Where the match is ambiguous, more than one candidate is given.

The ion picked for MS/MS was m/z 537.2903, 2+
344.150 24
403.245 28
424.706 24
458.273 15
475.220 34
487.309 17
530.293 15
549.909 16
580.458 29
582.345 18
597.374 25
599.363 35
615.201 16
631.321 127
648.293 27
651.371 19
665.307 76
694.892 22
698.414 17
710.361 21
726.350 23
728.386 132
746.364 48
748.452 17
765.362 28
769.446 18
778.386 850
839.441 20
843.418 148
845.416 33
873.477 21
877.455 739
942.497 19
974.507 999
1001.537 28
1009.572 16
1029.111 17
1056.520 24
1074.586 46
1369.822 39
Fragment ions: [(475.220, "y4+"), (631.321, "y5+ +R"), (778.386, "y6+ +F"), (877.455, "y7+ +V"), (974.507, "y8+ +P"), (599.363, "b5+"), (403.245, "VFR internal"), (728.386, "PVFRPM internal")]
Top hit: VPVFRPMDL, 0.99
Mods: none | Theoretical neutral mass: 1072.5739 Da | Share of listed intensity explained: 76% | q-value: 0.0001 | Protein: Serine/threonine-protein phosphatase 2A 55 kDa regulatory subunit B alpha isoform (PPP2R2A, P63151) | Protein positions: 154-162 | Species: Homo sapiens | Neutral mass: 1072.566 Da | Residues the ladder does not order: P6-L9

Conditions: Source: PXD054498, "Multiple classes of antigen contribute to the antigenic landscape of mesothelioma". Sampled organism(s): Homo sapiens. Sample details: material: pleural effusion cells; clinical group: epithelioid malignant pleural mesothelioma; extract: HLA class I peptides (W6/32 immunoprecipitation). Enzyme: none (no digestion step). Note that the instrument was Bruker Daltonics timsTOF series.